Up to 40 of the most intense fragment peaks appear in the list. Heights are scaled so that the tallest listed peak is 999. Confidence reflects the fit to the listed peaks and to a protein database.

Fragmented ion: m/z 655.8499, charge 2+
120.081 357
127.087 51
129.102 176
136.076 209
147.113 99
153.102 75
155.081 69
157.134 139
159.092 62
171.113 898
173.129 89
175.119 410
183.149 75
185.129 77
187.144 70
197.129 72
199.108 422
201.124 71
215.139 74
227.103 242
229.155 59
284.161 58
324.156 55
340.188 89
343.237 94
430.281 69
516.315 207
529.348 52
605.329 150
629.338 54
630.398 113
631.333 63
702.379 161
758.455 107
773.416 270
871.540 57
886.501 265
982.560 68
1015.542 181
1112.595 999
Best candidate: TPPELAADILDR
Match probability: 0.99
Alternatives: n/a
Precursor mass error: -1.9 ppm
Intensity explained: 66%
Bonds covered: 8 of 11
Stretches of unproven order: A7-D8, I9-D11
Marked peaks: 157.134 internal LA-CO, 171.113 a2+, 175.119 y1+, 185.129 internal LA, 199.108 b2+, 227.103 internal PE, 324.156 internal PPE, 340.188 internal PEL, 516.315 y4+, 605.329 y11++, 702.379 y6+, 773.416 y7+, 886.501 y8+, 1015.542 y9+, 1112.595 y10+

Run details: The enzyme used for digestion was trypsin. Measured on Q Exactive HF (HCD).